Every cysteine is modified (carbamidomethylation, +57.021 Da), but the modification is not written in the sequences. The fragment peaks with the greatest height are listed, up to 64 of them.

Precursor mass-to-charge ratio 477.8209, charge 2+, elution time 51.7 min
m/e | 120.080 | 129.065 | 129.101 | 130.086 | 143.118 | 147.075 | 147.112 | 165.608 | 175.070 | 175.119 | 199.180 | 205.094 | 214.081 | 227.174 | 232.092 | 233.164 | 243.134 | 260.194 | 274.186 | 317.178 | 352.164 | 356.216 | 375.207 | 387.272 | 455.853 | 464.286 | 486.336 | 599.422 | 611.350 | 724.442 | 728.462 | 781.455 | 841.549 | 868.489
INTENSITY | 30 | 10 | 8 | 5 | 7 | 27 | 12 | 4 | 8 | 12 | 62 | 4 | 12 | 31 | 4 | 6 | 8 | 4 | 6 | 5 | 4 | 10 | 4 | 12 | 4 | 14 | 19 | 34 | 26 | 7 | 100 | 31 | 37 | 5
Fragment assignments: {"y1": 175.119, "a2": 199.180, "b2": 227.174, "int. LE": 243.134, "y2": 274.186, "b3": 356.216, "y3": 387.272, "y4": 486.336, "y5": 599.422, "y6": 728.462, "y7": 841.549}
Possible sequences:
* ILELVLVR | 0.99
Mods: none
Chemical formula: C45H83N11O11
Theoretical neutral mass: 953.6274 Da
Precursor error: -0.1 ppm
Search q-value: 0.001
Protein match: VPS35 endosomal protein sorting factor-like (CELE_F26G1.1, Q19833)
Position in protein: 517-524
Protein's organism: Caenorhabditis elegans
Precursor neutral mass: 953.627 Da
Order taken from the database: none

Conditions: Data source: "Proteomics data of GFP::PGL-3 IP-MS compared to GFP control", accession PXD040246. Sample: Caenorhabditis elegans. The sample: material: embryos; treatment: heat stress (26 °C); extract: GFP-Trap immunoprecipitation. Proteolysis was carried out with trypsin. Note that the data were acquired on Orbitrap Exploris 480 with HCD fragmentation.